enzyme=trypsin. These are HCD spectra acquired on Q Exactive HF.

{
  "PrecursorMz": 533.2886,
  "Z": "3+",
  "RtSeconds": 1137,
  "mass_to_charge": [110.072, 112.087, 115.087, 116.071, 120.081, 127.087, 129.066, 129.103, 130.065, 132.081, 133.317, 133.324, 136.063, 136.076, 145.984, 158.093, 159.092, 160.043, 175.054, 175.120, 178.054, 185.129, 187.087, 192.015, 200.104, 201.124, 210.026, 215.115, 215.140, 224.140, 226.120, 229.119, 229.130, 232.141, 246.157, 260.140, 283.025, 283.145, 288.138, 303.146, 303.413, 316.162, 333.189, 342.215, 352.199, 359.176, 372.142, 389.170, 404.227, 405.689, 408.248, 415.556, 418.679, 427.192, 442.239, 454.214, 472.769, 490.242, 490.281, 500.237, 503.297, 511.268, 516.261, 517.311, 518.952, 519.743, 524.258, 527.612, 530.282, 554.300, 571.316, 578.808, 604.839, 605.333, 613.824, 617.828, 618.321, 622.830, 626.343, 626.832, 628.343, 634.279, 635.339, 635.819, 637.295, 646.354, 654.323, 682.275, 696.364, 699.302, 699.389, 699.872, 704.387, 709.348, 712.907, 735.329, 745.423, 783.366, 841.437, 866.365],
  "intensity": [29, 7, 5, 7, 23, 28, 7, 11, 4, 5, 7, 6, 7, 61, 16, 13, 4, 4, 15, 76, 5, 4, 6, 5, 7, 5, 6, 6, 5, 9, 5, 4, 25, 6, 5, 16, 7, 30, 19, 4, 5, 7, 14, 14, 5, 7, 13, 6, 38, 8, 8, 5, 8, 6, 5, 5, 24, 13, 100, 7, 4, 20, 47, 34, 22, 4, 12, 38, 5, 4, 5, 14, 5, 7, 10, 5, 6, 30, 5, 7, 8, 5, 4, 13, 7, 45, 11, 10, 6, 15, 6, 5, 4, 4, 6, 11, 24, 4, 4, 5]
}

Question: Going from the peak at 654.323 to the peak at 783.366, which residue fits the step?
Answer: Spacing 129.043 -> glutamate (E), residue mass 129.043.

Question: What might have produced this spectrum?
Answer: [+43.0058]-RLEPDEVGRQTVR (prob. 0.85)

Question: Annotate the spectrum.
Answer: 175.120 -> y1; 503.297 -> y4; 408.248 -> y7++; 472.769 -> y8++; 530.282 -> y9++; 578.808 -> y10++; 699.872 -> y12++; 442.239 -> b3; 654.323 -> b5; 783.366 -> b6; 158.093 -> y1-NH3; 699.389 -> y6-NH3; 637.295 -> b5-NH3; 527.612 -> p-NH3+++; 112.087 -> immonium R-NH3

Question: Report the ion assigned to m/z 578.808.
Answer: The ion at m/z 578.808 is y10++, corresponding to the last 10 residues (PDEVGRQTVR), charge 2+.